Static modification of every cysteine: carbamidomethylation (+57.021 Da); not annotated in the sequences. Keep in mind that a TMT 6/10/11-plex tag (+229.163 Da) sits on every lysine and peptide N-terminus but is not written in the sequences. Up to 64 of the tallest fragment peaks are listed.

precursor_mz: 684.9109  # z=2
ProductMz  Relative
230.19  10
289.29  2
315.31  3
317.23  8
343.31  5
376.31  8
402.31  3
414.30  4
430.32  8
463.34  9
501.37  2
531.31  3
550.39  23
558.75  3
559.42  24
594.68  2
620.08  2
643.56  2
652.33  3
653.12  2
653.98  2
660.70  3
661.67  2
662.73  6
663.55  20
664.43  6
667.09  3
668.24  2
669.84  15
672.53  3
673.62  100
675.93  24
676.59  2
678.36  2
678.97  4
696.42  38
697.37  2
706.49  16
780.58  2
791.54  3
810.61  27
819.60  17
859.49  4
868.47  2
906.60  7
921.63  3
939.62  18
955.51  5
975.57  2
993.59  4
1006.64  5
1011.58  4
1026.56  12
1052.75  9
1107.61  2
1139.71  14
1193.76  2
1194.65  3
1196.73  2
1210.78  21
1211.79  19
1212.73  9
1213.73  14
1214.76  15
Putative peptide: SIEFLSSK
How sure: 99%
PTMs: only the fixed ones; Calculated monoisotopic mass: 1367.8066 Da; Precursor mass error: +0.5 ppm; Matched intensity: 41%; Backbone bonds with an ion: 7 of 7; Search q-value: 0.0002; Species: Homo sapiens; Precursor neutral mass: 1367.807 Da
Peak labels: 376.31 -> y1, 463.34 -> y2, 550.39 -> y3, 663.55 -> y4, 810.61 -> y5, 939.62 -> y6, 1052.75 -> y7, 317.23 -> b1, 430.32 -> b2, 559.42 -> b3, 706.49 -> b4, 819.60 -> b5, 906.60 -> b6, 993.59 -> b7, 921.63 -> y6-H2O, 975.57 -> b7-H2O, 289.29 -> a1, 402.31 -> a2, 531.31 -> a3, 791.54 -> a5, 675.93 -> parent-H2O++, 664.43 -> y4 iso1

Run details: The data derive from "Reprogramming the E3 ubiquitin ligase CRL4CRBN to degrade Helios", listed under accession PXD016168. The biological material was derived from Homo sapiens. Sample details: run type: fraction series; strain: Jurkat; material: cells; health: T-cell acute lymphoblastic leukemia cell line; time: 4 hours; tmt channels: vehicle (DMSO) x3, ALV1 1 µM, ALV2 1 µM; fraction: 16. Peptides were produced with trypsin as the protease. Instrument: Orbitrap Fusion Lumos (fragmentation by CID). Fragments were measured at unit resolution, so match them within 0.5 m/z.